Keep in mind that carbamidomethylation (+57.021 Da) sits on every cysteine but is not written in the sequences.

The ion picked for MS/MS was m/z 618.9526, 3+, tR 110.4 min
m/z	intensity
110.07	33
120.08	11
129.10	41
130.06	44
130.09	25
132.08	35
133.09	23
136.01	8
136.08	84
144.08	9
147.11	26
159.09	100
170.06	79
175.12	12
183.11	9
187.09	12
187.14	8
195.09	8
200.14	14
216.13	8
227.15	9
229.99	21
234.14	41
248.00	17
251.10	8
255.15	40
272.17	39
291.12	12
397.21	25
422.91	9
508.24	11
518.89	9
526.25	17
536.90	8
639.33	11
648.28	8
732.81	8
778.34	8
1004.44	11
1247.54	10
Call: WLGNHGWSDYLEYSK
Probability: 99%
Monoisotopic mass: 1853.8373 Da | Precursor mass error: -0.7 ppm | Source protein: Carboxypeptidase (DASC09_019470, A0AAV5QJ30) | Location: 469-483 | Specificity: one end was not made by the enzyme
Annotation: 159.09 immonium W | 136.08 immonium Y | 129.10 y1-18 | 234.14 y2 | 272.17 a2 | 110.07 immonium H | 147.11 y1 | 397.21 y3 | 130.09 y1-17 | 526.25 y4 | 639.33 y5 | 1004.44 y8 | 508.24 y4-18 | 648.28 b6-17 | 195.09 internal HG | 216.13 y2-18 | 778.34 y13(2+) | 251.10 internal YS

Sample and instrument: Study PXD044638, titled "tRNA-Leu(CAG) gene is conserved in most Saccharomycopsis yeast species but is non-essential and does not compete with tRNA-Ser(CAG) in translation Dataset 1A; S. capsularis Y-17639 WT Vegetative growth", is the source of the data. Species sampled: Saccharomycopsis capsularis. For digestion, trypsin was used. Precursors were fragmented using HCD; instrument: Q Exactive.